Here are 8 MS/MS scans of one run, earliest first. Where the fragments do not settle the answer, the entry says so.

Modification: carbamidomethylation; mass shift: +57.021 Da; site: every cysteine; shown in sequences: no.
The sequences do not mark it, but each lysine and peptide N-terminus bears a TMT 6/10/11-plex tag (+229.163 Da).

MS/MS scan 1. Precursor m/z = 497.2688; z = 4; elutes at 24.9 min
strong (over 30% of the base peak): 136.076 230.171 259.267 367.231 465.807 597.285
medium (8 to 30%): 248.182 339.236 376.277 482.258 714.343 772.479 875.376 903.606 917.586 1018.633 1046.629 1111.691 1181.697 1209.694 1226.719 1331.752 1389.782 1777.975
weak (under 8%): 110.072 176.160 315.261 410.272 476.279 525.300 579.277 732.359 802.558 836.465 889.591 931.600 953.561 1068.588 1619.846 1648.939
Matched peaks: no ion series assigned
Putative IDs: no confident match

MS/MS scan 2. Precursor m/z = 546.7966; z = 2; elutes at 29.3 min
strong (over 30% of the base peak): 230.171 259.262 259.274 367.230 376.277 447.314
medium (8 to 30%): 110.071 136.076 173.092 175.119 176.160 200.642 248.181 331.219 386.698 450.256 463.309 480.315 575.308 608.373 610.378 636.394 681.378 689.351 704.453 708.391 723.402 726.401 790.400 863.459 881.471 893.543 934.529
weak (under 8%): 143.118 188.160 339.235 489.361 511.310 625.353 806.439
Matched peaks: no ion series assigned
Putative IDs: none found

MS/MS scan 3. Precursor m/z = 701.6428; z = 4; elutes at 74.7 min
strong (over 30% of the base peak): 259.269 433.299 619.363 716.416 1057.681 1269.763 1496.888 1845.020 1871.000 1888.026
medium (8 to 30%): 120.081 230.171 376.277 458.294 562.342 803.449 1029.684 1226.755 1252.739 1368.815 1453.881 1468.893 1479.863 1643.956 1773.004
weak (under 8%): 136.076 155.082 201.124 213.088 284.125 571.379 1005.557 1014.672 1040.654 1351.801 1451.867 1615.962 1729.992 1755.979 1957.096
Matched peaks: no ion series assigned
Putative IDs: no confident match

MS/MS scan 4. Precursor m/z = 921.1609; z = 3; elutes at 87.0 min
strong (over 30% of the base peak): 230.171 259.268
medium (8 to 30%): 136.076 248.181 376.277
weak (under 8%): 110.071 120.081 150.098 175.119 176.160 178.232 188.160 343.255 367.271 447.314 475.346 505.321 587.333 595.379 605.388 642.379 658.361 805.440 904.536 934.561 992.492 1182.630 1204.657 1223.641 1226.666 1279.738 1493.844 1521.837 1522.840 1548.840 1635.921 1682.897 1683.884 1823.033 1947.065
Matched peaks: no ion series assigned
Putative IDs: no peptide assigned

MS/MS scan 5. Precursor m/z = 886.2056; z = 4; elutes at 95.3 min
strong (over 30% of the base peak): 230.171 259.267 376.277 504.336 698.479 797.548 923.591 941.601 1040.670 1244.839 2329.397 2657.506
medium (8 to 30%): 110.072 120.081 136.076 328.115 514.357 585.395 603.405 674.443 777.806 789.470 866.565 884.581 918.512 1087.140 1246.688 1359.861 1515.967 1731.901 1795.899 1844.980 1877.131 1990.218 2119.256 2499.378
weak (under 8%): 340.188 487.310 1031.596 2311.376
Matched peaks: 110.072 is H immonium, 120.081 is F immonium, 136.076 is Y immonium, 230.171 is cleaved tag, 1246.688 is b7-CH4SO, 1731.901 is b12-CH4SO, 1795.899 is b12, 1844.980 is b13-CH4SO
Putative IDs:
#1 EQFGM(ox)KDAALDDLYLELTKEDAGHE (50%)
#2 another sequence or form (50%)

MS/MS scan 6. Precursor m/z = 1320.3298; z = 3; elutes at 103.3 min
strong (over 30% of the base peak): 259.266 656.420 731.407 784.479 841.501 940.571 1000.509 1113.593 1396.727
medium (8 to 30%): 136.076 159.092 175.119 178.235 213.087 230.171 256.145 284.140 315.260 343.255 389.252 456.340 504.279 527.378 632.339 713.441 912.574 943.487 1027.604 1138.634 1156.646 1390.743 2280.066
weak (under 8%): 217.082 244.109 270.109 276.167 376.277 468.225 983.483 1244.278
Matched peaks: no ion series assigned
Putative IDs: unassigned

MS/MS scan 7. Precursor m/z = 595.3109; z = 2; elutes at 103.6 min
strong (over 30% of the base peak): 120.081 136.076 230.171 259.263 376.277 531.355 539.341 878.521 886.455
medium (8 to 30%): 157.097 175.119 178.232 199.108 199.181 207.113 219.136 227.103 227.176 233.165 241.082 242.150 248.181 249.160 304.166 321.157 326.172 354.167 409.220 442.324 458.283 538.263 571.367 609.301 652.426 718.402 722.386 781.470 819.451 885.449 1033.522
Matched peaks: no ion series assigned
Putative IDs: none found

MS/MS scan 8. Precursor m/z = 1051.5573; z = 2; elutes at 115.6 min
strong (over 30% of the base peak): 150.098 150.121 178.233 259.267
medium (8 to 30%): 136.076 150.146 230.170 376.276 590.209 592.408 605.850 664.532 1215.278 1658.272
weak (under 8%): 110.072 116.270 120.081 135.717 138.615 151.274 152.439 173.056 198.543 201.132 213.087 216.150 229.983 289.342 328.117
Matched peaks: no ion series assigned
Putative IDs: not identified

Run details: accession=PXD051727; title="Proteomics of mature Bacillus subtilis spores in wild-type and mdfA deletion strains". The sample was obtained from Bacillus subtilis PY79. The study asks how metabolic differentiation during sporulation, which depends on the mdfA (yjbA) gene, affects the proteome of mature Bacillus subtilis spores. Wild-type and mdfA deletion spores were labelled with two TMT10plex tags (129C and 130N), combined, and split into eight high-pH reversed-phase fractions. Sample conditions: strain: PY79; material: mature spores; extract: high pH reversed-phase peptide fraction; fraction: 3. The sample was digested using trypsin. What were the spectra measured on? Orbitrap Fusion.